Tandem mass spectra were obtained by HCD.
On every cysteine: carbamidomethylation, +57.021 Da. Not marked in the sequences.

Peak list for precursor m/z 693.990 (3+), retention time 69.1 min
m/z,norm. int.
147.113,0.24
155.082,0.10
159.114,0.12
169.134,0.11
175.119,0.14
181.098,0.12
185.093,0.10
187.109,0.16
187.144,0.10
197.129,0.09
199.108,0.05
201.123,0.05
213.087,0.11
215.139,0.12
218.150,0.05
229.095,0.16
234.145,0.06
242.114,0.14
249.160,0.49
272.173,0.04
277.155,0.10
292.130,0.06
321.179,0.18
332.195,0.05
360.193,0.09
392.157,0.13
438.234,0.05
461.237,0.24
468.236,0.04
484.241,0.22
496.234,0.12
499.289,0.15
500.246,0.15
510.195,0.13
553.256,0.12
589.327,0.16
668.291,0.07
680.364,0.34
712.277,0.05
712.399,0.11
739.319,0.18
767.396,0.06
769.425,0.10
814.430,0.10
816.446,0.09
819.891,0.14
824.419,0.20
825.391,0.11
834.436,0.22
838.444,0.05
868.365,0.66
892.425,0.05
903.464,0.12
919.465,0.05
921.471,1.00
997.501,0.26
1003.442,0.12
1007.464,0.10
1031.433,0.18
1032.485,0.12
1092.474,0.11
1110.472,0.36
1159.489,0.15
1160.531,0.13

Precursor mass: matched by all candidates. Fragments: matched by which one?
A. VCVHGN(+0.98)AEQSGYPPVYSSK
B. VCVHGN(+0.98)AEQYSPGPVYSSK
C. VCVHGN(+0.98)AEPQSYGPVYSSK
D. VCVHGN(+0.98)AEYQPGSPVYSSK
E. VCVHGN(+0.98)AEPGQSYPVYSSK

VCVHGN(+0.98)AEYQPGSPVYSSK, labeled D. For the b and y ions, the match counts are 11 for A, 14 for B, 10 for C, 16 for D and 10 for E.

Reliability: 99%
Marked peaks: {"147.113": "y1", "155.082": "int PG", "169.134": "int PV-CO", "185.093": "int SP", "197.129": "int PV", "234.145": "y2", "242.114": "int PGS", "292.130": "int YQ", "321.179": "y3", "360.193": "int PVY", "438.234": "int PGSPV", "461.237": "y9++", "484.241": "y4", "496.234": "b4", "553.256": "b5", "668.291": "b6", "680.364": "y6", "739.319": "b7", "767.396": "y7", "824.419": "y8", "868.365": "b8", "903.464": "y9-H2O", "921.471": "y9", "1031.433": "b9", "1159.489": "b10"}